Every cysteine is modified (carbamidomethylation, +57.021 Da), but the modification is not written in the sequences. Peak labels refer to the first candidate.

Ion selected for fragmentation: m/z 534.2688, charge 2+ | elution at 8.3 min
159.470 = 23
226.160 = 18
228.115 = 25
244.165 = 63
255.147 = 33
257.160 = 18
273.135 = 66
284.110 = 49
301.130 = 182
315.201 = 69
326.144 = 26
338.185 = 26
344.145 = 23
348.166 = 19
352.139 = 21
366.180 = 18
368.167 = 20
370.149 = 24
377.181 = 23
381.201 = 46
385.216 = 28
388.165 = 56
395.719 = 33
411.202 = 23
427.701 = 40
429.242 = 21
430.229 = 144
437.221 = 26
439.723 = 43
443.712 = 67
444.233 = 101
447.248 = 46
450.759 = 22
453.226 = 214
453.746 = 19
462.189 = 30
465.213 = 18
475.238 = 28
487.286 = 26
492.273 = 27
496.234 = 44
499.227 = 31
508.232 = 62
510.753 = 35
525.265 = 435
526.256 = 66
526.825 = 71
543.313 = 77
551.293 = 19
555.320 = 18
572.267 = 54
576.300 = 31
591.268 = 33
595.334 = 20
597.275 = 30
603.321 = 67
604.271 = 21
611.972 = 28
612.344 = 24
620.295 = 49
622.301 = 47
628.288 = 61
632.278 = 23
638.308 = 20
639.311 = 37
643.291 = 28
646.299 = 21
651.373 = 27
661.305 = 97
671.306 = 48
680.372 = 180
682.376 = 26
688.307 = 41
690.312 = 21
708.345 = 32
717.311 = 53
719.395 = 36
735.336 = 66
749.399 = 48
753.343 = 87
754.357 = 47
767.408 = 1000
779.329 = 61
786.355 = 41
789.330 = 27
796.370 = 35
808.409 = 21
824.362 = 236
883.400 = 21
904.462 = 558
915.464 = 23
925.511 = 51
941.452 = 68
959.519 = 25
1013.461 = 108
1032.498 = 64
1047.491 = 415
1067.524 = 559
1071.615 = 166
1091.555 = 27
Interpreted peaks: y2 at 244.165; y3 at 315.201; y4 at 430.229; y5 at 543.313; y6 at 680.372; y7 at 767.408; y8 at 904.462; b2 at 301.130; b3 at 388.165; b5 at 638.308; b6 at 753.343; b7 at 824.362; y7-18 at 749.399; b3-18 at 370.149; b5-18 at 620.295; b6-18^2 at 368.167; a2 at 273.135; a7 at 796.370; precursor-18^2 at 525.265; precursor at 1067.524; internal-HID at 366.180; internal-HSHI at 475.238
Possible identities:
#1 YHSHIDAPK: near certain
Modifications: none; Formula: C48H70N14O14; Mass error: +3.2 ppm; Explained intensity: 52%; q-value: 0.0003; Observed mass: 1066.523 Da; Cleavage: one end was not made by the enzyme; Stretches of unproven order: P8-K9

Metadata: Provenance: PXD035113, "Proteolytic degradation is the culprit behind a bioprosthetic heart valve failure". Source species: Homo sapiens. Leaflet tissue homogenised in T-PER with protease inhibitors, acetone precipitation, urea, DTT/iodoacetamide, trypsin digestion, C18 ZipTip desalting; nanoUHPLC C18 (Bruker Fifteen column), timsTOF Pro DDA-PASEF, positive mode. The digestion used trypsin.